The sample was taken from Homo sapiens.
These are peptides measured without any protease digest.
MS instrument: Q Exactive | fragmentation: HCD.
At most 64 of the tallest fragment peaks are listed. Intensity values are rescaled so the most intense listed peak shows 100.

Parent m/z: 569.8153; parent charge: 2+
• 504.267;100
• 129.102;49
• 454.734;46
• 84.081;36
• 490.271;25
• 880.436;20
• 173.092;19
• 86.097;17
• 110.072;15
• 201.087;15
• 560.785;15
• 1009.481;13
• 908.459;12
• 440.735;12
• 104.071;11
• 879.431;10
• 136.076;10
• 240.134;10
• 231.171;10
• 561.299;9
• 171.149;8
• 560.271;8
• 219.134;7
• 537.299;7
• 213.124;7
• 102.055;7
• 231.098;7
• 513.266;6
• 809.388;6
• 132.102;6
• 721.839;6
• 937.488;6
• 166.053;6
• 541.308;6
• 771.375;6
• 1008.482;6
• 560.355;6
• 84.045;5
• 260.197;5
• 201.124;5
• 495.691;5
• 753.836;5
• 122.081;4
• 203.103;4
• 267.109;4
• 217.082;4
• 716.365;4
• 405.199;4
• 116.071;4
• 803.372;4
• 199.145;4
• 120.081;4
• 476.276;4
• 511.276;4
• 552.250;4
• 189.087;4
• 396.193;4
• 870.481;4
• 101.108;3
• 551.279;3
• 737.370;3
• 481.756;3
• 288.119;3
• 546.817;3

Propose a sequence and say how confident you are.
HEREKEVVL
ID confidence: secure

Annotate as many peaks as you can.
y1 132.102
y2 231.171
b2 267.109
b4 552.250
b6 809.388
b6++ 405.199
b7 908.459
b7++ 454.734
b8++ 504.267
b6-H2O++ 396.193
parent-NH3++ 561.299
Imm-E-H2O 84.045
Imm-K-NH3 84.081
Imm-L/I 86.097
Imm-K 101.108
Imm-E 102.055
Imm-H 110.072